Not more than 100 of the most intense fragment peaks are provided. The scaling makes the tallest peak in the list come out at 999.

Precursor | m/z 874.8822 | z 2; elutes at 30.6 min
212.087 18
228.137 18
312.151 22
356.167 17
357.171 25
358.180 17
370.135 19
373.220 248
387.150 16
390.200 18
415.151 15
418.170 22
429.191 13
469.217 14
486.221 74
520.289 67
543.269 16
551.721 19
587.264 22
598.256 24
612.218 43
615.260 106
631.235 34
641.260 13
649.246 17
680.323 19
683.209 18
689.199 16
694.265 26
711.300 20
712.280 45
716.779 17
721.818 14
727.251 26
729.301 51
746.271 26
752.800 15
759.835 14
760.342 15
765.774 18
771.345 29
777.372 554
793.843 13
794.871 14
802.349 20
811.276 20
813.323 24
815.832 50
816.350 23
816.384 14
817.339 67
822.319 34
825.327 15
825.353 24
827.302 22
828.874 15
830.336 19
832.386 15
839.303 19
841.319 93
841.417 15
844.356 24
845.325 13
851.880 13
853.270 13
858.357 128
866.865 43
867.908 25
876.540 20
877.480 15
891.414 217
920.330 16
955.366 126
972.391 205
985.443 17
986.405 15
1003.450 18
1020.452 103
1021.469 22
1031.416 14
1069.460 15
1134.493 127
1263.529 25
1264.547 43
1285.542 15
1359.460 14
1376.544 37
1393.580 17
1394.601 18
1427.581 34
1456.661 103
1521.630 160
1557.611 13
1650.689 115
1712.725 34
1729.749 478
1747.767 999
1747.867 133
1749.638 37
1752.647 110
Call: VQEEENENPC[Carbamidomethyl]FPTR - confident
Modified residues: carbamidomethylation on C10 | Molecular formula: C72H109N21O28S | Calculated mass: 1747.7472 Da | Precursor error: +1.5 ppm | Measured neutral mass: 1747.750 Da
Annotated peaks:
b(2): 228.14
b(3): 357.17
y(3): 373.22
int QEE: 387.15
b(4): 486.22
y(4): 520.29
a(5): 587.26
b(5): 615.26
y(5): 680.32
b(6)-18: 711.30
b(6)-17: 712.28
b(6): 729.30
y(12)-17(2+): 752.80
y(6)-17: 760.34
y(6): 777.37
y(13)-18(2+): 816.35
y(13)(2+): 825.35
b(7)-17: 841.32
b(7): 858.36
y(7): 891.41
b(8)-17: 955.37
b(8): 972.39
y(8)-17: 1003.45
y(8): 1020.45
b(9): 1069.46
y(9): 1134.49
y(10): 1263.53
b(11): 1376.54
y(12): 1521.63
b(13)-17: 1557.61

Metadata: The sample was taken from Adineta vaga. Recorded for this sample: material: whole animal soluble protein extract. Proteolysis was carried out with trypsin. The instrument in this experiment was timsTOF Pro.